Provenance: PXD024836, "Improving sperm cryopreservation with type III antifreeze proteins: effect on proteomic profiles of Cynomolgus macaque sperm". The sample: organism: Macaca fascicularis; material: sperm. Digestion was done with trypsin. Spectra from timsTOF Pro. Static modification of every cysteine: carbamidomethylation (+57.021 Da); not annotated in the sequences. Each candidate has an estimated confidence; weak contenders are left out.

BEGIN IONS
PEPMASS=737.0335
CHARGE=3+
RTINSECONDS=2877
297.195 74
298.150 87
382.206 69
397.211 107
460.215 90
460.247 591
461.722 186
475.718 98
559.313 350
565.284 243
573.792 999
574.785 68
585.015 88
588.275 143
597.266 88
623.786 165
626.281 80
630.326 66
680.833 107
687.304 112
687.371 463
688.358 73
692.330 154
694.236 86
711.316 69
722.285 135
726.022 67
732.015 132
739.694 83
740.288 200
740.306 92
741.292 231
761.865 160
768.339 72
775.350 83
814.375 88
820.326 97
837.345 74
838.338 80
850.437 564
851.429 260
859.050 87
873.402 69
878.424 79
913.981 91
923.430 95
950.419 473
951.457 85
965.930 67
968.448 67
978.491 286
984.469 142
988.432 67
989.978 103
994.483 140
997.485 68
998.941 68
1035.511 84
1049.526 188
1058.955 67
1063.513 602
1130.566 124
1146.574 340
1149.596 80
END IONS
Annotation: y4 = 460.247; y5 = 559.313; y6 = 687.371; y7 = 850.437; y8 = 978.491; y9 = 1049.526; y10 = 1146.574; y10²⁺ = 573.792; y11²⁺ = 630.326; b6 = 740.288; b7 = 837.345; b8 = 950.419; b8²⁺ = 475.718; b9 = 1063.513; b13²⁺ = 761.865; y10-NH3²⁺ = 565.284; b6-H2O = 722.285; a9 = 1035.511; internal PAQY = 460.215; internal PAQYQ = 588.275
Peptide call: ETAWHDPIIPAQYQVPSTR (99%)
Modifications: none; Chemical formula: C100H149N27O30; Calculated mass: 2208.0964 Da; Bond coverage: 10 of 18; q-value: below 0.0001; Precursor neutral mass: 2208.079 Da